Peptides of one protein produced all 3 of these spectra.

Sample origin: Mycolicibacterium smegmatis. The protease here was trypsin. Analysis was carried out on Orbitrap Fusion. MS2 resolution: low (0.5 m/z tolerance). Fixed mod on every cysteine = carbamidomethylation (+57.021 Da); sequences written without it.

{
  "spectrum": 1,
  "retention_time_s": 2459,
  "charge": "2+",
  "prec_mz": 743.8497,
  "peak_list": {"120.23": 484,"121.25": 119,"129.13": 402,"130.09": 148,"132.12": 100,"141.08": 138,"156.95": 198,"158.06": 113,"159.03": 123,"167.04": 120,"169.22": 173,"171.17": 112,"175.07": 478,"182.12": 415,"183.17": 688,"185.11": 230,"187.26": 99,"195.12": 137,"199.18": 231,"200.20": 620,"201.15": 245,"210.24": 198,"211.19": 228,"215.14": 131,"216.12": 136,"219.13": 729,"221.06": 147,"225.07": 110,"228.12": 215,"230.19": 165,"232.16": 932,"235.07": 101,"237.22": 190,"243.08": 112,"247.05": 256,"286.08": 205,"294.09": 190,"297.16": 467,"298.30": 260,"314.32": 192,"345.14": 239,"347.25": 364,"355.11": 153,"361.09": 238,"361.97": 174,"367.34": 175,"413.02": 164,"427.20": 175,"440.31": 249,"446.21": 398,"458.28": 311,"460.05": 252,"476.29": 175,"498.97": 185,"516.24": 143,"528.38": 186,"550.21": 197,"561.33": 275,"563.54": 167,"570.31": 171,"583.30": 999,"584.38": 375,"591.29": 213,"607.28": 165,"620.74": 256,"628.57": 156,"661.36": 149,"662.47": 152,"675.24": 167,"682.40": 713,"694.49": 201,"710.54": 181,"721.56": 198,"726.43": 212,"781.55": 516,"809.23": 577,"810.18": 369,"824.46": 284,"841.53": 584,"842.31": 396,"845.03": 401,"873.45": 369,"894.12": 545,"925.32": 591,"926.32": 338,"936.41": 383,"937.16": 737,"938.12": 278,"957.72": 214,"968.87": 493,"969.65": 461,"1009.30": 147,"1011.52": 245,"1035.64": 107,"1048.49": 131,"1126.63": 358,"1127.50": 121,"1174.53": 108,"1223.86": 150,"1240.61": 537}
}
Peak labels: 175.07 is y1 +R; 232.16 is y2 +G; 347.25 is y3 +D; 446.21 is y4 +V; 583.30 is y5 +H; 682.40 is y6 +V; 781.55 is y7 +V; 1011.52 is y9 +DD; 1126.63 is y10 +D; 1240.61 is y11 +N; 694.49 is y12²⁺ +F; 247.05 is b2 +VF; 361.09 is b3 +N; 476.29 is b4 +D; 591.29 is b5 +D; 215.14 is y2-NH3; 458.28 is b4-H2O; 219.13 is a2; 120.23 is imm F; 584.38 is y5+i; 1127.50 is y10+i
Rank 1: VFNDDDVVHVDGR
Chance of being right: 99%

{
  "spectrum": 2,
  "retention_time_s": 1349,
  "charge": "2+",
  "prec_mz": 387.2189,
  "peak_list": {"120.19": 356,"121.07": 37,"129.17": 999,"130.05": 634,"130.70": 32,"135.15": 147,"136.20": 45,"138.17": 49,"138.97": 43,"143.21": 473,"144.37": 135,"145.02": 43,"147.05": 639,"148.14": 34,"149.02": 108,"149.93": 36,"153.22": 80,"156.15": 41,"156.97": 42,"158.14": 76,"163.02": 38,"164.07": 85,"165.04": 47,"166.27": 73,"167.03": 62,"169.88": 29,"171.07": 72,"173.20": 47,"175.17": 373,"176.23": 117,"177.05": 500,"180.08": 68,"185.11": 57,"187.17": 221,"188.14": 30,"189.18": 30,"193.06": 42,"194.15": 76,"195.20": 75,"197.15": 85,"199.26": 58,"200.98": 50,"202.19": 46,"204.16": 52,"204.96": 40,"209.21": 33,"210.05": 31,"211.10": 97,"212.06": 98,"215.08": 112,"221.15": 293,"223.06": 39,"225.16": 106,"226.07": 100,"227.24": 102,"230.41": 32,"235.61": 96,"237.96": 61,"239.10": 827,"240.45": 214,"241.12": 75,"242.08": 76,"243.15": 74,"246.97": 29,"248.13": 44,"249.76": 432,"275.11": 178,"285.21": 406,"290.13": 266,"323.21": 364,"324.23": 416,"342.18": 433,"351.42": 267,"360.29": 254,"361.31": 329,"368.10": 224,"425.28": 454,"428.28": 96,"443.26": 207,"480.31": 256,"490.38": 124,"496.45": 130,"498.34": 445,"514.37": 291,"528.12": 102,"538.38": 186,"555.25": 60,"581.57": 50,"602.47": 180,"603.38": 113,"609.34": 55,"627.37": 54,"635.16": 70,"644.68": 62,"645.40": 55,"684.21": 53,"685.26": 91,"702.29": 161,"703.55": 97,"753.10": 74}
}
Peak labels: 147.05 is y1 +K; 361.31 is y3 +TL; 498.34 is y4 +H; 249.76 is y4²⁺; 645.40 is y5 +F; 323.21 is y5²⁺; 129.17 is b2 +AG; 514.37 is b5 +FHT; 480.31 is y4-H2O; 609.34 is b6-H2O; 248.13 is a3; 120.19 is imm F
Rank 1: AGFHTLK
Chance of being right: 99%

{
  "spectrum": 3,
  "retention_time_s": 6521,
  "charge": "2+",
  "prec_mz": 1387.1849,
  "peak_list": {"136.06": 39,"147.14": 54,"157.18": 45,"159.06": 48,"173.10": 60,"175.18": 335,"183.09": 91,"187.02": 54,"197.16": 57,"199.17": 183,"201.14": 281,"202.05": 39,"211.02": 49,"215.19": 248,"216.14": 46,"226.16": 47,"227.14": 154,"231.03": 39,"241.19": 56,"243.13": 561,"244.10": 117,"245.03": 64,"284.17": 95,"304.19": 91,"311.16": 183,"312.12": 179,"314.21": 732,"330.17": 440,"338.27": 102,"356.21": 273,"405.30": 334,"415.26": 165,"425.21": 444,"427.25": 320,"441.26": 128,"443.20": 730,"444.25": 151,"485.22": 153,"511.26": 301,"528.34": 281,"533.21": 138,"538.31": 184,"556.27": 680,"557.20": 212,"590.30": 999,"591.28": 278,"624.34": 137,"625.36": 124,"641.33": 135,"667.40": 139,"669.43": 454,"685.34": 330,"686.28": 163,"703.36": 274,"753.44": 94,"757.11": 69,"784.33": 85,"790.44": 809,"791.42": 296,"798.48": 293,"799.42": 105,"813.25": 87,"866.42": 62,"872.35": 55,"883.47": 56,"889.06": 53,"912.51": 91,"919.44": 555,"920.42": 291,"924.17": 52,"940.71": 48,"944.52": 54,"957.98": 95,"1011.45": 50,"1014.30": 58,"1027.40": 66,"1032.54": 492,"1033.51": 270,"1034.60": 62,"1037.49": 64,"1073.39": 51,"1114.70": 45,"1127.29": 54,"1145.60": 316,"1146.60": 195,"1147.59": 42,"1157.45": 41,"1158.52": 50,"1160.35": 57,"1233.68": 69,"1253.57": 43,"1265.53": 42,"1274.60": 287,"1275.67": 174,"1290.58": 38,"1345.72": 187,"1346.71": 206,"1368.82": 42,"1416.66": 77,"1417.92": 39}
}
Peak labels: 175.18 is y1 +R; 304.19 is y2 +E; 405.30 is y3 +T; 533.21 is y4 +Q; 590.30 is y5 +G; 703.36 is y6 +I; 790.44 is y7 +S; 919.44 is y8 +E; 1032.54 is y9 +L; 1145.60 is y10 +L; 1274.60 is y11 +E; 1345.72 is y12 +A; 1416.66 is y13 +A; 243.13 is b2 +IE; 314.21 is b3 +A; 443.20 is b4 +E; 556.27 is b5 +L; 669.43 is b6 +L; 798.48 is b7 +E; 157.18 is y1-H2O; 685.34 is y6-H2O; 226.16 is b2-NH3; 425.21 is b4-H2O; 538.31 is b5-H2O; 1253.57 is b11-NH3; 215.19 is a2; 415.26 is a4; 528.34 is a5; 641.33 is a6; 883.47 is a8; 444.25 is b4+i; 557.20 is b5+i; 591.28 is y5+i; 686.28 is y6-H2O+i; 791.42 is y7+i; 799.42 is b7+i; 920.42 is y8+i; 1033.51 is y9+i; 1146.60 is y10+i; 1275.67 is y11+i
Rank 1: IEAELLELDDESAAELLESIGQTER
Chance of being right: 99%

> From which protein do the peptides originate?
Ribosome-binding ATPase YchF (ychF, A0R2T0).

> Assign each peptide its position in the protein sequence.
VFNDDDVVHVDGR (106-118), IEAELLELDDESAAELLESIGQTER (238-262), AGFHTLK (270-276).

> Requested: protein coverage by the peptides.
Coverage by residue: 45 of 368 (12%).